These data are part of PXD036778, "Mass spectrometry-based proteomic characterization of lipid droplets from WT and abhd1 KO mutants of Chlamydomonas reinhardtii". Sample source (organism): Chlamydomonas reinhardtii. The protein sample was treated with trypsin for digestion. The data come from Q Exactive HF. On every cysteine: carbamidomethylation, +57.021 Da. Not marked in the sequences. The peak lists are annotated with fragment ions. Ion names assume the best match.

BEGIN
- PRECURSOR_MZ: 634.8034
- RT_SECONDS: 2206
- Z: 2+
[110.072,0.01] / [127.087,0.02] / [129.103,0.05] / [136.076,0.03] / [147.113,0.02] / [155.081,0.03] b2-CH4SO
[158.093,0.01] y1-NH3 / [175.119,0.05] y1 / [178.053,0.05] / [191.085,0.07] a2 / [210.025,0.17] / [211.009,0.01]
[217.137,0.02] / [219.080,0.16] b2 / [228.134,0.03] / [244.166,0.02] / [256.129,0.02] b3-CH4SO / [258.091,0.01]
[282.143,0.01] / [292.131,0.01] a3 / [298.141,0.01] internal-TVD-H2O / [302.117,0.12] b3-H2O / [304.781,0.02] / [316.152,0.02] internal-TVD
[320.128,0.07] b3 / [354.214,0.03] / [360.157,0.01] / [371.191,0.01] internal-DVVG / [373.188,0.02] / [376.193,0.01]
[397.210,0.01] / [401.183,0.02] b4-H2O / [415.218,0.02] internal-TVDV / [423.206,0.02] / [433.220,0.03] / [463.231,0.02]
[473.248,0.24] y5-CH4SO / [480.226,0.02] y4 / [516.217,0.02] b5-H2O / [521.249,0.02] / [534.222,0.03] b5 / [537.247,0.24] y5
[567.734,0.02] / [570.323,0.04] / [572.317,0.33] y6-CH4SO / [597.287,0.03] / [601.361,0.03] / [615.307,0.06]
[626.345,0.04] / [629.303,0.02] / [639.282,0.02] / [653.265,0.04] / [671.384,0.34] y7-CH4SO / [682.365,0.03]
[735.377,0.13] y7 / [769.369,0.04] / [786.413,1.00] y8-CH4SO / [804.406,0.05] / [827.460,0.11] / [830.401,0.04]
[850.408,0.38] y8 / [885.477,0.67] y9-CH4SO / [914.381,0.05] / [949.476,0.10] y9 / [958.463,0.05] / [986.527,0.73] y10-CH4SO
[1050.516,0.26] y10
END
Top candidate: M[+15.9949]ATVDVVGSAM[+15.9949]R
Match probability: 99%
Molecular formula: C50H89N15O19S2; Theoretical neutral mass: 1267.5901 Da; Precursor error: +1.7 ppm; Explained intensity: 80%; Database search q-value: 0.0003; From protein: SAM domain-containing protein (CHLRE_10g419950v5, A0A2K3D937); Position in protein: 391-402; Taxon: Chlamydomonas reinhardtii; Order not shown by the fragments: M1-A2, S9-M11